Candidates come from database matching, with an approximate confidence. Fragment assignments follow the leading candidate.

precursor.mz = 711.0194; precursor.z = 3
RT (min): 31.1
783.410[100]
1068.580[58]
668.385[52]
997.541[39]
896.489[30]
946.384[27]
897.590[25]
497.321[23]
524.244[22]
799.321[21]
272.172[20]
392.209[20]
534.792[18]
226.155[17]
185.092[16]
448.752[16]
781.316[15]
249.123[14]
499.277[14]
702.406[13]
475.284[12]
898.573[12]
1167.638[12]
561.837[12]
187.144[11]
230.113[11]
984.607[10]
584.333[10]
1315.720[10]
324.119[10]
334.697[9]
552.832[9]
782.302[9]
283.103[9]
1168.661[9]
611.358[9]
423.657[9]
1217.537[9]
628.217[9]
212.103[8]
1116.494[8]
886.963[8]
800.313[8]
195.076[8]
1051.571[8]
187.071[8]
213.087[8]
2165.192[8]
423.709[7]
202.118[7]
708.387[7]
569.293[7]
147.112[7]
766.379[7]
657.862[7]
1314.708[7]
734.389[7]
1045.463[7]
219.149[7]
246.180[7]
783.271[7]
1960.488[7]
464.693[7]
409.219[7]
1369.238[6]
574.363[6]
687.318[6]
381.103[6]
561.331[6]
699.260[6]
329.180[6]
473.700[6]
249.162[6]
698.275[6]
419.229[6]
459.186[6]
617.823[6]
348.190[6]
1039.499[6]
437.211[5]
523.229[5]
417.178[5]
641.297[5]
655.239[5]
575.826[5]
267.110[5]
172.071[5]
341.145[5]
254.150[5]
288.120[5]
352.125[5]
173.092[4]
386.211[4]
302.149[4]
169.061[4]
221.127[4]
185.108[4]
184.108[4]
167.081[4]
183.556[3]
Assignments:
m/z 272.17: y2
m/z 497.32: y4
m/z 249.16: y4(2+)
m/z 611.36: y5
m/z 668.39: y6
m/z 334.70: y6(2+)
m/z 783.41: y7
m/z 392.21: y7(2+)
m/z 896.49: y8
m/z 448.75: y8(2+)
m/z 997.54: y9
m/z 499.28: y9(2+)
m/z 1068.58: y10
m/z 534.79: y10(2+)
m/z 1167.64: y11
m/z 584.33: y11(2+)
m/z 1314.71: y12
m/z 657.86: y12(2+)
m/z 708.39: y13(2+)
m/z 230.11: b2
m/z 766.38: y7-NH3
m/z 212.10: b2-H2O
m/z 213.09: b2-NH3
m/z 341.15: b3-H2O
m/z 628.22: b6-NH3
m/z 698.28: b7-H2O
m/z 699.26: b7-NH3
m/z 799.32: b8-H2O
m/z 800.31: b8-NH3
m/z 946.38: b9-H2O
m/z 1045.46: b10-H2O
m/z 1116.49: b11-H2O
m/z 1217.54: b12-H2O
m/z 202.12: a2
m/z 169.06: int EG-H2O
m/z 172.07: int GN
m/z 173.09: int AT
m/z 187.07: int EG
m/z 221.13: int TF-CO
m/z 226.16: int PK
m/z 249.12: int TF
m/z 288.12: int TEG
m/z 348.19: int TFV
m/z 419.23: int ATFV
m/z 1315.72: y12 iso1
ID: QTEGNDATFVATIN[Deamidated]GNPKPR, probability 0.99
Modified residues: deamidation on N14
Molecular formula: C90H143N27O33
Precursor error: +1.0 ppm
Cleavages seen: 12 of 19
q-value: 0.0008
Protein match: LOW QUALITY PROTEIN: titin (LOC103524768, A0A3Q0IN52)
Residues: 267-286
Order taken from the database: Q1-T2, E3-A7, P17-K18, P19-R20

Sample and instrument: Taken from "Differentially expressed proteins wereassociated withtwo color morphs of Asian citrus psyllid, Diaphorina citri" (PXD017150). The sample comes from Diaphorina citri. Digestion enzyme: trypsin. Mass spectrometer: Q Exactive.